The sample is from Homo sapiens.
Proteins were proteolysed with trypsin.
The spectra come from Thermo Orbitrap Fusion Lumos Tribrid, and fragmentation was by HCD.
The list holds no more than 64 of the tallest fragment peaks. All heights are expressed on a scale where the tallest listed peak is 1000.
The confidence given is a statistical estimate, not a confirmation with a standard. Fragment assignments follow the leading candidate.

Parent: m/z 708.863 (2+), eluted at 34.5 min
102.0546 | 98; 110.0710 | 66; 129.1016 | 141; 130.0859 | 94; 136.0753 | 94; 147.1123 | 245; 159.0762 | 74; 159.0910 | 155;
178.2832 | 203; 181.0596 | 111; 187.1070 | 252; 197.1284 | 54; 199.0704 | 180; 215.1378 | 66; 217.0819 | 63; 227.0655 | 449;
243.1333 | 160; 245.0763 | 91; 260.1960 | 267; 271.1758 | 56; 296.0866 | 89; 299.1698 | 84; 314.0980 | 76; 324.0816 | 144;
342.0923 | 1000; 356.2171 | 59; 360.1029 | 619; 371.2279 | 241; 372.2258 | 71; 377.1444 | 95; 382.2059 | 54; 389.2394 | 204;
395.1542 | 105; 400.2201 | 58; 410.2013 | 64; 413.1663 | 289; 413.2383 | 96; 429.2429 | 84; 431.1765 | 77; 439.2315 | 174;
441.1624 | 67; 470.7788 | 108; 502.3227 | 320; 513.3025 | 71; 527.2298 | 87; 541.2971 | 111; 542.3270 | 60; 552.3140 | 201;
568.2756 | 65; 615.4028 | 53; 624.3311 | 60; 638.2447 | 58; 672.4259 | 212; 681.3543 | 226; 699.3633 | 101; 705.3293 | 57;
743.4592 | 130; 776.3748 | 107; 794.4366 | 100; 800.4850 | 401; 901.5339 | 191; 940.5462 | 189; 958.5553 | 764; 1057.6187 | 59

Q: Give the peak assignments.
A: y1+ at 147.1123; y2+ at 260.1960; y3+ at 389.2394; y4+ at 502.3227; y5+ at 615.4028; y6+ at 672.4259; y7+ at 743.4592; y8+ at 800.4850; y9+ at 901.5339; y10+ at 958.5553; y11+ at 1057.6187; b2+ at 245.0763; b3+ at 360.1029; y1-H2O+ at 129.1016; y1-NH3+ at 130.0859; y3-H2O+ at 371.2279; y10-H2O+ at 940.5462; y10-H2O++ at 470.7788; b2-H2O+ at 227.0655; b3-H2O+ at 342.0923; b4-H2O+ at 441.1624; a1+ at 102.0546; a2+ at 217.0819; int. GT at 159.0762; int. LE-CO at 215.1378; int. LE at 243.1333; int. GAGL at 299.1698; int. LLE at 356.2171; int. GLLE at 413.2383

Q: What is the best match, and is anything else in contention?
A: {"EDDVGTGAGLLEIK": "confident, 99%"}